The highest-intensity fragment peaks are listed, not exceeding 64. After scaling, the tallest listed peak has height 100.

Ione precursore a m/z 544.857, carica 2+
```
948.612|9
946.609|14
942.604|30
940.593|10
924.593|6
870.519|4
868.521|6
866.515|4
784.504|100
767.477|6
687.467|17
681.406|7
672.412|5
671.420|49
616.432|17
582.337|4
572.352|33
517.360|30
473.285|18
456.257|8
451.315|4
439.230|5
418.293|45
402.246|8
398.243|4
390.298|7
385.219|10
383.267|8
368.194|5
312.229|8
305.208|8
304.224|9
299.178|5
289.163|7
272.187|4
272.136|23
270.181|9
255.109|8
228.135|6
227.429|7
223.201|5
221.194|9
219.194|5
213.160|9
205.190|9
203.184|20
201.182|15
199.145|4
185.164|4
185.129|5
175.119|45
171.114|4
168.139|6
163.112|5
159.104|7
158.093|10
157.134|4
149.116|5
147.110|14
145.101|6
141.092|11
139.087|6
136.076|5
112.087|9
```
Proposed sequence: (+304.21)-LVVALNR
Probability correct: 0.99
Modifications: an iTRAQ 8-plex tag on the N-terminus
Elemental formula: C42[13C]7H89N14[15N]O12
Monoisotopic mass: 1087.7020 Da
Intensity explained: 48%
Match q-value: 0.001
From protein: Non-SMC condensin I complex subunit G (NCAPG, A0A452ECB2)
Position in protein: 27-33
Protein's organism: Capra hircus
Neutral mass: 1087.699 Da
What each peak is: y1 175.119, y2 289.163, y3 402.246, y4 473.285, y5 572.352, y6 671.420, b1 418.293, b2 517.360, b3 616.432, b4 687.467, y1-NH3 158.093, y2-NH3 272.136, y3-NH3 385.219, y4-NH3 456.257, a1 390.298, internal AL-CO 157.134, internal VA 171.114, internal AL 185.129, internal VV 199.145, internal LN 228.135, internal VVA 270.181, internal VVAL 383.267, internal VALN 398.243, R-NH3 immonium 112.087

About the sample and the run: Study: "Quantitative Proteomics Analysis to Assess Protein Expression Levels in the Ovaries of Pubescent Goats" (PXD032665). Sample source (organism): Capra hircus. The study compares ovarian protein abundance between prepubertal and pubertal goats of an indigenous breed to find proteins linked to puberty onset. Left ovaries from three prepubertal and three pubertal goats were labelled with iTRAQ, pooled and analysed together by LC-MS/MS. Conditions of this sample: strain: Anhui white goat; material: ovary; itraq mix: prepubertal and pubertal ovaries. The digestion used trypsin. Instrument used: Q Exactive HF.